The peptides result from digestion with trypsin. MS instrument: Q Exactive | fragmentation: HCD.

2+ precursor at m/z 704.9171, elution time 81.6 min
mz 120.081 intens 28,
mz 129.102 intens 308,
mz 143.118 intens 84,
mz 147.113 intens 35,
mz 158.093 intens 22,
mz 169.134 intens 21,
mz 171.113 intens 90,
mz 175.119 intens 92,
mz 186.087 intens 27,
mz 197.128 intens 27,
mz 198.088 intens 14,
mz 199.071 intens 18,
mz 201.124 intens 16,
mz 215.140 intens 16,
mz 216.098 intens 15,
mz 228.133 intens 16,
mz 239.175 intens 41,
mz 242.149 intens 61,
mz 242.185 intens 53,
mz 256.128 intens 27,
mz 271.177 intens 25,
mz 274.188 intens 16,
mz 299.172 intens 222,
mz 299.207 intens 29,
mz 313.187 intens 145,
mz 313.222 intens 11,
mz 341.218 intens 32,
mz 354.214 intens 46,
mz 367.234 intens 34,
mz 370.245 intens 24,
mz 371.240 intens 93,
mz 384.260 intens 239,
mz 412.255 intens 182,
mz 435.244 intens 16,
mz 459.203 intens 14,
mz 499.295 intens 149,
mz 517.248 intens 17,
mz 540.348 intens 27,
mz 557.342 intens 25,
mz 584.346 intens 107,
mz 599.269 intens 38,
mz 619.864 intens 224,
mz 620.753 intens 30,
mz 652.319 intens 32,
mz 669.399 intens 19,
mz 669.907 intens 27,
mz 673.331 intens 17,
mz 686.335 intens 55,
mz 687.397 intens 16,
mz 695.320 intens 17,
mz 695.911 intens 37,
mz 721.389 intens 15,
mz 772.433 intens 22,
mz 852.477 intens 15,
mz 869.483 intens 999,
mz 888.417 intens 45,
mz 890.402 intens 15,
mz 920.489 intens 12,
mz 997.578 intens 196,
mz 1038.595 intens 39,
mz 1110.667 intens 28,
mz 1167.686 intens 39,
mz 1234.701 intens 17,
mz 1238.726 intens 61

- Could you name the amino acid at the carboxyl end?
  R (arginine).

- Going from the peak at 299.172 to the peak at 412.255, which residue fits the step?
  It works out to 113.083, which fits leucine or isoleucine (L/I) (residue mass 113.084).

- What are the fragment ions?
  175.119 y1, 274.188 y2, 371.240 y3, 557.342 y5, 772.433 y7, 869.483 y8, 435.244 y8(2+), 997.578 y9, 499.295 y9(2+), 1110.667 y10, 1167.686 y11, 584.346 y11(2+), 1238.726 y12, 619.864 y12(2+), 669.399 y13(2+), 171.113 b2, 242.149 b3, 299.172 b4, 412.255 b5, 540.348 b6, 1038.595 b11, 158.093 y1-NH3, 354.214 y3-NH3, 143.118 a2, 271.177 a4, 384.260 a5, 695.911 prec-H2O(2+), 169.134 internal-VP-CO, 197.128 internal-VP, 198.088 internal-SQ-H2O, 216.098 internal-SQ, 228.133 internal-VAG, 242.185 internal-LK, 299.207 internal-GLK, 313.187 internal-KPS, 341.218 internal-VAGL, 370.245 internal-AGLK, 669.907 y13(2+)+i

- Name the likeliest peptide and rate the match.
  AVAGLKPSQSVPVR (prob. 0.99)